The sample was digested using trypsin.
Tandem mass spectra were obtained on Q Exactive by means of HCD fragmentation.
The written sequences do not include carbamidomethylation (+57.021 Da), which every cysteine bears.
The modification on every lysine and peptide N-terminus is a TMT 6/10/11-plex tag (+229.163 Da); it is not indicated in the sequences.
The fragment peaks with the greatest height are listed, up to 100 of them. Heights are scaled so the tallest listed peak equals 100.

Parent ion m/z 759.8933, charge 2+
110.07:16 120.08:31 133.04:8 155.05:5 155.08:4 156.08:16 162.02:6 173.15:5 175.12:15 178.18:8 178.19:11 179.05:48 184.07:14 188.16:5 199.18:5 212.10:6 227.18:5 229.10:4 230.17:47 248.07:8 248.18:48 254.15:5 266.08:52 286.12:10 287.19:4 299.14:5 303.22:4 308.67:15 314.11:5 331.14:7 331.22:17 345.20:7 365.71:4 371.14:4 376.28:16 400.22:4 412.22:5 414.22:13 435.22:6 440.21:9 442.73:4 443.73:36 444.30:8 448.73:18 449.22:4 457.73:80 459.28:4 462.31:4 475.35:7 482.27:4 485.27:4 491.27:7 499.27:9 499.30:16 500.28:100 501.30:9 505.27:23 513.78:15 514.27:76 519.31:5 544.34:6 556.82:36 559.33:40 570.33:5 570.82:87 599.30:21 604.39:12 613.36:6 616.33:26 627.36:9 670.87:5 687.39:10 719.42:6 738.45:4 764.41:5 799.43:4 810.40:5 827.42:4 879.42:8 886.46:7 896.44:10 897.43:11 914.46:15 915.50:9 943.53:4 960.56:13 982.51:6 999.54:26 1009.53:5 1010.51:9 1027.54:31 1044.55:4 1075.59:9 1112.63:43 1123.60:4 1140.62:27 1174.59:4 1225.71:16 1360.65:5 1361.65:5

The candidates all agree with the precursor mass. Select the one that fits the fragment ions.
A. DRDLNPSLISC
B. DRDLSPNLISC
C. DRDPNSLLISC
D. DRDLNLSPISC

C; DRDPNSLLISC. Matching the b and y ions to the spectrum gives 12 for A, 12 for B, 16 for C and 10 for D.

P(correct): 99%
What each peak is: 133.04 (imm C(cam)); 179.05 (y1); 199.18 (int(LL-CO)); 212.10 (int(PN)); 227.18 (int(LL)); 230.17 (tag ion); 248.07 (y2-H2O); 266.08 (y2); 299.14 (int(PNS)); 345.20 (b1); 412.22 (int(PNSL)); 414.22 (b5²⁺); 448.73 (b6-H2O²⁺); 449.22 (b6-NH3²⁺); 457.73 (b6²⁺); 501.30 (b2); 505.27 (b7-H2O²⁺); 514.27 (b7²⁺); 570.82 (b8²⁺); 599.30 (b3-NH3); 616.33 (b3); 627.36 (b9²⁺); 670.87 (b10²⁺); 799.43 (a5); 810.40 (b5-NH3); 827.42 (b5); 886.46 (a6); 896.44 (b6-H2O); 897.43 (b6-NH3); 914.46 (b6); 999.54 (a7); 1009.53 (b7-H2O); 1010.51 (b7-NH3); 1027.54 (b7); 1112.63 (a8); 1123.60 (b8-NH3); 1140.62 (b8); 1174.59 (y10)